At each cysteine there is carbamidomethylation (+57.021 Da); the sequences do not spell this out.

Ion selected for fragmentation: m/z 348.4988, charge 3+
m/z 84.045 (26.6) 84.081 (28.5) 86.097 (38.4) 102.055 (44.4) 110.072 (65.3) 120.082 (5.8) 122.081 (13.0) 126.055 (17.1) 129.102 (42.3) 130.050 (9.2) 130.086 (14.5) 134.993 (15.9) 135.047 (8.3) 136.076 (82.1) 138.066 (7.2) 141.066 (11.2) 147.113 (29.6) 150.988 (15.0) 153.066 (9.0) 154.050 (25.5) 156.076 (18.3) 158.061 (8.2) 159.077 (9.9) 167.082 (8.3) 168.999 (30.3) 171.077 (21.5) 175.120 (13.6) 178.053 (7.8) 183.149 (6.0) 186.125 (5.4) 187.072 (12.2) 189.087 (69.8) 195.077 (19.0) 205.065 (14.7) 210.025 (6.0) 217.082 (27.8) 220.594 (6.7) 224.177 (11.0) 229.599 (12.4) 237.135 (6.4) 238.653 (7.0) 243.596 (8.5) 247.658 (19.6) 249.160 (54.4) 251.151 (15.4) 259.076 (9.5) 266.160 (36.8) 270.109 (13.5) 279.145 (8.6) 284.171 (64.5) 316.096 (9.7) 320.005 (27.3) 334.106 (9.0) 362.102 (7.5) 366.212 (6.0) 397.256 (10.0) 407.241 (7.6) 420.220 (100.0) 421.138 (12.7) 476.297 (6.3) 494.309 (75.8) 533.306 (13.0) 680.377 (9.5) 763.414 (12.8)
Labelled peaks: 147.113 (y1), 284.171 (y2), 397.256 (y3), 494.309 (y4), 247.658 (y4++), 680.377 (y6), 217.082 (b2), 421.138 (b4), 129.102 (y1-H2O), 130.086 (y1-NH3), 266.160 (y2-H2O), 476.297 (y4-H2O), 763.414 (y7-CH4SO), 189.087 (a2), 316.096 (int(EM(ox)G-H2O)), 334.106 (int(EM(ox)G)), 84.045 (immonium E-H2O), 84.081 (immonium K-NH3), 86.097 (immonium L/I), 102.055 (immonium E), 110.072 (immonium H)
Plausible peptides:
1. SEM(ox)GEPIHK - 99%
Precursor mass error: -0.7 ppm
Explained intensity: 48%
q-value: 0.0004
From protein: Fatty acid synthase subunit beta (FAS1, P07149)
Protein positions: 848-856
Organism: Saccharomyces cerevisiae
Precursor neutral mass: 1042.475 Da
Residues the ladder does not order: S1-E2

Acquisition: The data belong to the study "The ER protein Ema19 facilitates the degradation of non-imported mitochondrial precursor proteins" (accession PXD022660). The study covers Chlamydomonas reinhardtii and Saccharomyces cerevisiae. Sample conditions: material: cell lysate; medium: full medium with 2% glucose; extract: GFP-Trap co-immunoprecipitation, on-bead tryptic digest. Protein digestion was performed with trypsin. Spectra were acquired on Q Exactive HF. Charge deconvolution was applied to those fragments whose charge was readable.